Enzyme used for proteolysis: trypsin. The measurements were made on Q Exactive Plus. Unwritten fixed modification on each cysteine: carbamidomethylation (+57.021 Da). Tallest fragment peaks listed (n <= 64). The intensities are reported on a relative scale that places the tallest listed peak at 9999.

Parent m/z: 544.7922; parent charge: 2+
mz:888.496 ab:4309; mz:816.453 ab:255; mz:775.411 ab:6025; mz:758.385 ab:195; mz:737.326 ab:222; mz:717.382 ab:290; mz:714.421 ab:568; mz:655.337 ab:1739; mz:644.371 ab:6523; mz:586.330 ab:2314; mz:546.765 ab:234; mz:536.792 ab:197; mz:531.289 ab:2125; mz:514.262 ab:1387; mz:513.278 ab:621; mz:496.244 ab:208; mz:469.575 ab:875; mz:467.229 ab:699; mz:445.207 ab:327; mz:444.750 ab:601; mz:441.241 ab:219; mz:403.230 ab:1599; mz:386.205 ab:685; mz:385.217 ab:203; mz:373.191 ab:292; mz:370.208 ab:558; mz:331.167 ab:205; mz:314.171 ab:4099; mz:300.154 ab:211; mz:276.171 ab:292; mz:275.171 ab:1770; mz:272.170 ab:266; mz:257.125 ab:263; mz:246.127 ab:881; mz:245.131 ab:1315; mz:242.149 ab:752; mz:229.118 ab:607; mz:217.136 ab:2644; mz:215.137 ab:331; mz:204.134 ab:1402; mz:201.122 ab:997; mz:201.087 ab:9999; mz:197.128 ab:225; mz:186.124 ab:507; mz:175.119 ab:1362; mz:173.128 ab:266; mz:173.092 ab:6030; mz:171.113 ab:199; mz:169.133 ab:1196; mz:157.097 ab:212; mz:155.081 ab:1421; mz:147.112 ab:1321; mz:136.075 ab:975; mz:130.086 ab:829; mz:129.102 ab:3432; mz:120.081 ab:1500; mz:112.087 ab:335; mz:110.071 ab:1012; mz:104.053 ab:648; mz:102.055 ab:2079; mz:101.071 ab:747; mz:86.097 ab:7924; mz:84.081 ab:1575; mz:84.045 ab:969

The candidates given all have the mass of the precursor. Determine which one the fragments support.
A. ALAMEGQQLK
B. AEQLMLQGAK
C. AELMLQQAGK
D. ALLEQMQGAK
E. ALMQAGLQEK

C; AELMLQQAGK.

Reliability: 0.99
Peak assignments: imm(E-H2O) at 84.045, imm(K-NH3) at 84.081, imm(L/I) at 86.097, imm(Q) at 101.071, imm(E) at 102.055, imm(M) at 104.053, y1-H2O+ at 129.102, y1-NH3+ at 130.086, y1+ at 147.112, a2+ at 173.092, y2-H2O+ at 186.124, b2+ at 201.087, y2+ at 204.134, internal LM-CO at 217.136, internal LQ at 242.149, internal LM at 245.131, internal QQ at 257.125, y3+ at 275.171, b3+ at 314.171, internal LQQ at 370.208, internal MLQ at 373.191, y4-H2O+ at 385.217, y4-NH3+ at 386.205, y4+ at 403.230, y8++ at 444.750, b4+ at 445.207, y5-NH3+ at 514.262, y5+ at 531.289, y6+ at 644.371, y7-NH3+ at 758.385, y7+ at 775.411, y8+ at 888.496